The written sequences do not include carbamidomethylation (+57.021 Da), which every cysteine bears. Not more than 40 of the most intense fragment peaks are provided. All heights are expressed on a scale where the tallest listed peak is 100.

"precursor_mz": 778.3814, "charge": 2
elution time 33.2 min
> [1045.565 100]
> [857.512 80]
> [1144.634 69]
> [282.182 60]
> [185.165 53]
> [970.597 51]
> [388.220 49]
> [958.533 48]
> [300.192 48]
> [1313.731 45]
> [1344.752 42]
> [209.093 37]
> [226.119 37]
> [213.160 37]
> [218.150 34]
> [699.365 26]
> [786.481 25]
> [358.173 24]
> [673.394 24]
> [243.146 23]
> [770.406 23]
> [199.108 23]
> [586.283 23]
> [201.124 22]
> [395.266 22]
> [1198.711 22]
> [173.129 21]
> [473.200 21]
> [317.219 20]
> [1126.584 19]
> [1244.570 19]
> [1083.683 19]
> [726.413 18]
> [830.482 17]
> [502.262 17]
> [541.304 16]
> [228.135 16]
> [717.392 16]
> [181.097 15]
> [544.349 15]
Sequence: PTISVYEDDLFEK, tentative, 60%; or another sequence or form, tentative, 40%
Precursor neutral mass: 1554.748 Da
What each peak is:
1244.570,y10
199.108,b2
181.097,b2-H2O
Probably co-isolated: NKDDLIAIENIVAK, charge 2, m/z 778.44; its peaks: y2 218.150, b2 243.146, y3 317.219, b3 358.173, b4 473.200, y5 544.349, b5 586.283, b6 699.365, b7 770.406, y8 857.512, y9 970.597, y10 1083.683, y11 1198.711, y12 1313.731

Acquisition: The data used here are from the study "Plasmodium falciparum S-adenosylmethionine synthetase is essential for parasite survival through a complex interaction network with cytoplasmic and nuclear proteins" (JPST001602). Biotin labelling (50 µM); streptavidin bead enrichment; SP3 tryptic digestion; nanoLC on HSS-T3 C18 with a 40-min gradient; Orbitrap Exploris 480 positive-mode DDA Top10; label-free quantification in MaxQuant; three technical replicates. The sample: organism: Plasmodium falciparum; strain: NF54; extract: streptavidin pull-down of biotinylated proteins; method: nanoLC-MS/MS Orbitrap Exploris 480 DDA positive mode. Cleaved with trypsin. Tandem mass spectra were obtained by HCD.